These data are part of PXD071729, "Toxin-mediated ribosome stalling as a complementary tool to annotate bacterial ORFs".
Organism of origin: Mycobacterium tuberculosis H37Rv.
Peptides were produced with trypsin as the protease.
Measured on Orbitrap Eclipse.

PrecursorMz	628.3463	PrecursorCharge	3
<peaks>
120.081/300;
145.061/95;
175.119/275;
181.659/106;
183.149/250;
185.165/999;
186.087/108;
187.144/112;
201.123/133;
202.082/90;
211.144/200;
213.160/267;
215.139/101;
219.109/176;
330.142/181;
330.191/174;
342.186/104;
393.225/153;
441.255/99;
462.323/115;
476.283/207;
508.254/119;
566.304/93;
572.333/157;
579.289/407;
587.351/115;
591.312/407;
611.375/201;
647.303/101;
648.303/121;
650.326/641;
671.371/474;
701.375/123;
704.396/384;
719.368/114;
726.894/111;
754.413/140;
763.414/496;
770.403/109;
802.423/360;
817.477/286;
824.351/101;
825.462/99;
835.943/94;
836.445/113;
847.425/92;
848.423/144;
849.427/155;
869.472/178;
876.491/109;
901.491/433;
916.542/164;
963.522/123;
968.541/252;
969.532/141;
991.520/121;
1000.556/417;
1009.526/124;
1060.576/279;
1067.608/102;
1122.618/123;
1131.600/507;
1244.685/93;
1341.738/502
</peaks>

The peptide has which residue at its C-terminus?
R, that is, arginine.

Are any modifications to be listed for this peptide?
No reportable modification.

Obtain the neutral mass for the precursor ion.
Applying (m/z − 1.00728) × 3 yields 1882.017 Da.

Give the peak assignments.
y1 +R (175.119) | y4 +HFL (572.333) | y5 +E (701.375) | y6 +T (802.423) | y7 +V (901.491) | y8 +V (1000.556) | y9 +M (1131.600) | y9²⁺ (566.304) | y10 +I (1244.685) | y11 +P (1341.738) | y11²⁺ (671.371) | y15²⁺ (835.943) | b2 +VI (213.160) | y5-H2O²⁺ (342.186) | y12-NH3²⁺ (726.894) | a2 (185.165) | SGG internal (202.082) | SGGQ internal (330.142) | PIMV internal (441.255) | F immonium (120.081) | y15²⁺ M+1 (836.445)

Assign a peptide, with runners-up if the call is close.
VISGGQPIMVVTEHFLR (confidence 99%)
Likely co-fragmented peptide: AGSTGGPLIAPSILAADFAR [z=3] - y3 (393.225) | y4 (508.254) | y5 (579.289) | y6 (650.326) | b9 (754.413) | y7 (763.414) | y8 (876.491) | y9 (963.522) | y10 (1060.576) | b13 (1122.618)